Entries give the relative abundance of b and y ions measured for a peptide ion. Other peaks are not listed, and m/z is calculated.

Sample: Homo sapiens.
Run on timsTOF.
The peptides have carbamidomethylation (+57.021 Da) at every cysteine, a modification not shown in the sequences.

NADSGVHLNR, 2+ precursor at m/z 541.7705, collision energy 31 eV
289.1619 29 y2
301.1143 61 b3
388.1463 39 b4
402.2459 28 y3
445.1678 28 b5
539.3049 81 y4
544.2361 17 b6
638.3733 23 y5
681.2951 50 b7
695.3947 97 y6
782.4268 100 y7
794.3792 11 b8
897.4537 21 y8
968.4908 9 y9

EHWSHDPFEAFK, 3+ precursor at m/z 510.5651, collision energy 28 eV
267.1088 56 b2
294.1812 65 y2
365.2183 31 y3
369.6947 58 y6^2
396.6566 63 b6^2
453.1881 54 b3
494.2609 32 y4
495.7376 87 y8^2
518.7172 100 b8^2
539.2536 59 y9^2
540.2201 16 b4
583.2385 64 b9^2
632.2933 34 y10^2
641.3293 29 y5
677.2791 28 b5
738.3821 33 y6
792.3060 23 b6
853.4091 25 y7
889.3588 38 b7
1077.5000 42 y9

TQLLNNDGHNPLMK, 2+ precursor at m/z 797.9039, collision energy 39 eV
230.1135 41 b2
278.1533 41 y2
343.1976 100 b3
391.2374 52 y3
456.2816 48 b4
488.2901 50 y4
570.3246 48 b5
602.3331 41 y5
684.3675 42 b6
739.3920 56 y6
796.4134 21 y7
799.3945 18 b7
911.4404 34 y8
993.4749 20 b9
1025.4833 43 y9
1107.5178 20 b10
1139.5262 14 y10
1204.5706 47 b11
1252.6102 28 y11
1317.6545 16 b12
1365.6943 35 y12
1448.6951 17 b13

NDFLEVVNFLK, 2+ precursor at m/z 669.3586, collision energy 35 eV
230.0771 82 b2
377.1456 84 b3
407.2653 27 y3
490.2296 37 b4
521.3082 70 y4
619.2722 35 b5
620.3766 16 y5
718.3406 37 b6
719.4450 54 y6
817.4091 75 b7
848.4876 100 y7
931.4520 27 b8
961.5717 29 y8
1108.6401 96 y9
1223.6670 41 y10